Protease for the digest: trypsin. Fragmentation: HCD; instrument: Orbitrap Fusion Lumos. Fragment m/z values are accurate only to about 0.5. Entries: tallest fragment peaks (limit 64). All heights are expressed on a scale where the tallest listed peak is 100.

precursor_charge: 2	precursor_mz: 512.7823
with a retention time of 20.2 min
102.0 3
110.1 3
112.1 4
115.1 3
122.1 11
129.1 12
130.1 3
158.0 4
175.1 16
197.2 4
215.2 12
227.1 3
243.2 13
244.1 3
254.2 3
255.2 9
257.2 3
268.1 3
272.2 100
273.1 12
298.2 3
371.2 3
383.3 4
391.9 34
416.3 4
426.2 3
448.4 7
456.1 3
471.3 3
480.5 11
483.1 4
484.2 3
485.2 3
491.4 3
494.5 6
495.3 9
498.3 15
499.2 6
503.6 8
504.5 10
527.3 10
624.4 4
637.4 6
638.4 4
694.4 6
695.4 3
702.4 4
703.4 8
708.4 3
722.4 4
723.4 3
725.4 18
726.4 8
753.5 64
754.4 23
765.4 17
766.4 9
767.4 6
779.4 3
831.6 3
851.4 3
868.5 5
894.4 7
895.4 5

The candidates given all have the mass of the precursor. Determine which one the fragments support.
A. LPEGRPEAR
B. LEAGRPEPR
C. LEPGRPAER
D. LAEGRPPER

B fits best. Looking at matched b and y ions, we get 4 for A, 11 for B, 5 for C and 7 for D.

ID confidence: 0.99
What each peak is:
175.1 → y1
215.2 → a2
243.2 → b2
254.2 → y2-H2O
255.2 → y2-NH3
272.2 → y2
371.2 → b4
391.9 → y7(2+)
498.3 → y4
499.2 → y4+i
527.3 → b5
624.4 → b6
637.4 → y5-NH3
694.4 → y6-NH3
695.4 → y6-NH3+i
725.4 → a7
753.5 → b7
754.4 → b7+i
765.4 → y7-NH3
766.4 → y7-NH3+i
894.4 → y8-NH3
895.4 → y8-NH3+i